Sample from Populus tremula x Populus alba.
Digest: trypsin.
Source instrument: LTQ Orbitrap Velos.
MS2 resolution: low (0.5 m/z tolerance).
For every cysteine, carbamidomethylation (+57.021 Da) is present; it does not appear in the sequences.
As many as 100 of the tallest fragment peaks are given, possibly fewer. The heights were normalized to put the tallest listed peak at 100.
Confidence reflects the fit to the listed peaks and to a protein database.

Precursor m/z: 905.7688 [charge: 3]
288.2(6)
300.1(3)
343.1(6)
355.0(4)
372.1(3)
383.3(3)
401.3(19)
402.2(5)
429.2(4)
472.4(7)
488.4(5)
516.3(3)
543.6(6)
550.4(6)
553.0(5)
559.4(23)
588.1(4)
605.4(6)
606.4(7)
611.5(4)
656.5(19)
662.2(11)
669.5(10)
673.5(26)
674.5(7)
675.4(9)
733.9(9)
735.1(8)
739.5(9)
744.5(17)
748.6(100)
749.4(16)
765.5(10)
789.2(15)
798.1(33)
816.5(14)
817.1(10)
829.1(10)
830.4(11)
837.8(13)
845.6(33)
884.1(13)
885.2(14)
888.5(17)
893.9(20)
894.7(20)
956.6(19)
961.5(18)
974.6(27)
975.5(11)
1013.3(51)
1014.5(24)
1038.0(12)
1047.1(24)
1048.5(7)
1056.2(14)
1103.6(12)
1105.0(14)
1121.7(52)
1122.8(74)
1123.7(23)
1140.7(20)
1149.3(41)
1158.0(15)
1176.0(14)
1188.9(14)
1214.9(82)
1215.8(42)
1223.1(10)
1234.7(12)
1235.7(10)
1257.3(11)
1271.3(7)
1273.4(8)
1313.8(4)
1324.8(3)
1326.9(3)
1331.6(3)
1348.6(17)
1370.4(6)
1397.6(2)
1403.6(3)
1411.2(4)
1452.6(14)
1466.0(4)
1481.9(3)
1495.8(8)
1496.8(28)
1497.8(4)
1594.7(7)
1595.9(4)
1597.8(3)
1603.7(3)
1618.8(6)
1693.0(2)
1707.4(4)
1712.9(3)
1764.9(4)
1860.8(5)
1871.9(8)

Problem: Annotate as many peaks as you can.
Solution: 288.2: y2 | 472.4: y4 | 559.4: y5 | 673.5: y6 | 744.5: y7 | 845.6: y8 | 974.6: y9 | 1121.7: y10 | 1481.9: y13 | 1056.2: y20 2+ | 1149.3: y22 2+ | 605.4: b6 | 1048.5: b11 | 1234.7: b13 | 1348.6: b14 | 1495.8: b15 | 748.6: b15 2+ | 1594.7: b16 | 798.1: b16 2+ | 1122.8: b22 2+ | 1158.0: b23 2+ | 1214.9: b24 2+ | 1271.3: b25 2+ | 383.3: y3-H2O | 656.5: y6-NH3 | 956.6: y9-H2O | 1103.6: y10-H2O | 1764.9: y16-H2O | 1047.1: y20-H2O 2+ | 516.3: b5-H2O | 816.5: b9-H2O | 1331.6: b14-NH3 | 739.5: b15-H2O 2+ | 789.2: b16-H2O 2+ | 1013.3: b20-H2O 2+ | 401.3: y3 or b4-H2O | 674.5: y6 isotope | 975.5: y9 isotope | 1235.7: b13 isotope | 1595.9: b16 isotope

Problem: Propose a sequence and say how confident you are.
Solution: FSLADAGDGVDDANFVFETANSAILR
Assignment confidence: 99%

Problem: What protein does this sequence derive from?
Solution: Uncharacterized protein (POPTR_004G226700v4, A0ACC0T6P5, Populus trichocarpa), residues 741 to 766 (other genes whose proteins hold it: 2).

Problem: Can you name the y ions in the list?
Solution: y2, y4, y5, y6, y7, y8, y9, y10, y13, y20 and y22.